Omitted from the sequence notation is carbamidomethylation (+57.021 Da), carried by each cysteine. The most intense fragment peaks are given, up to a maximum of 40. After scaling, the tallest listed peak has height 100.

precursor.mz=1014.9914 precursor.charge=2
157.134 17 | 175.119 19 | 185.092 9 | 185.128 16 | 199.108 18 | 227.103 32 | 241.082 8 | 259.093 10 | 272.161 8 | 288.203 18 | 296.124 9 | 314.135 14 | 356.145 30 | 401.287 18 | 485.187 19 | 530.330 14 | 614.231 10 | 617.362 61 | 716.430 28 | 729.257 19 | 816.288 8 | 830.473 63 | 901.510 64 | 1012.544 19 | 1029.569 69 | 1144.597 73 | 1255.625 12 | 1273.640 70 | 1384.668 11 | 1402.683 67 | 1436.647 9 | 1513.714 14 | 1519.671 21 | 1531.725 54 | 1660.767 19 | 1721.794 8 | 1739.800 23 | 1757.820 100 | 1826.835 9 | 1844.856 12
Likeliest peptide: ALSPEEEEDQANVSEILR (secure)
Modified residues: none | Calculated mass: 2027.9647 Da | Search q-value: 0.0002 | Source protein: Uncharacterized protein (LOC112292938, A0A2K1JCE5) | Position in protein: 121-138 | Order taken from the database: A1-L2
Explained peaks:
157.134: a2
175.119: y1
185.092: internal-SP
185.128: b2
199.108: internal-PE-CO
227.103: internal-PE
241.082: internal-EE-H2O
259.093: internal-EE
272.161: b3
288.203: y2
296.124: internal-SPE-H2O
314.135: internal-SPE
356.145: internal-PEE
401.287: y3
485.187: internal-PEEE
530.330: y4
614.231: internal-PEEEE
617.362: y5
716.430: y6
729.257: internal-PEEEED
830.473: y7
901.510: y8
1012.544: y9-NH3
1029.569: y9
1144.597: y10
1255.625: y11-H2O
1273.640: y11
1384.668: y12-H2O
1402.683: y12
1513.714: y13-H2O
1531.725: y13
1660.767: y14
1739.800: y15-H2O
1757.820: y15
1826.835: y16-H2O
1844.856: y16

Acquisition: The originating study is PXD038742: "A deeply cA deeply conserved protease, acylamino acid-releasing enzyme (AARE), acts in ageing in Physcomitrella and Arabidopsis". Digestion protease: trypsin. Note that the instrument was Q Exactive.